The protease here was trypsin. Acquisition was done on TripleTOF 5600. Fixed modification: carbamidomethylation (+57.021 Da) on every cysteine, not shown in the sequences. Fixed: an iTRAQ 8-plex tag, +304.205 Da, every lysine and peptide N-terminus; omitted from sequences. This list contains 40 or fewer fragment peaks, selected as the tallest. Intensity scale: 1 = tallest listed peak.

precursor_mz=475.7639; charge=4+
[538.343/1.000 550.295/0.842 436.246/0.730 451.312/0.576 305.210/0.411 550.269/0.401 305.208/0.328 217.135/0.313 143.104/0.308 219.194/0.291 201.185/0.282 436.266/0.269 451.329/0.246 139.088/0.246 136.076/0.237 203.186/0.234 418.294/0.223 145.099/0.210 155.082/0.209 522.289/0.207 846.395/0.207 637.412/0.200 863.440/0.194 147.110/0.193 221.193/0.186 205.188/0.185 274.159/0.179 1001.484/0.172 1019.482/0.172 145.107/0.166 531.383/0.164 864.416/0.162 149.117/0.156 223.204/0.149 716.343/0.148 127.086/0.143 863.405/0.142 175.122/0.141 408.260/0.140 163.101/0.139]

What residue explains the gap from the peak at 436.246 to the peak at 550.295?
Gap of 114.049 observed, consistent with residue mass 114.043 for asparagine (N).

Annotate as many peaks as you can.
- 451.312: y1 +K
- 538.343: y2 +S
- 637.412: y3 +V
- 436.246: b1 +M
- 550.295: b2 +N
- 863.405: b5 +PSE
- 846.395: b5-NH3
- 1001.484: b7-H2O
- 408.260: a1
- 522.289: a2
- 305.208: tag ion

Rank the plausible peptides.
MNPSEVGPFVSK
Posterior probability: 0.99

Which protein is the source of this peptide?
AU RNA binding methylglutaconyl-CoA hydratase (AUH, A0ABI7WWN2), residues 149 to 160.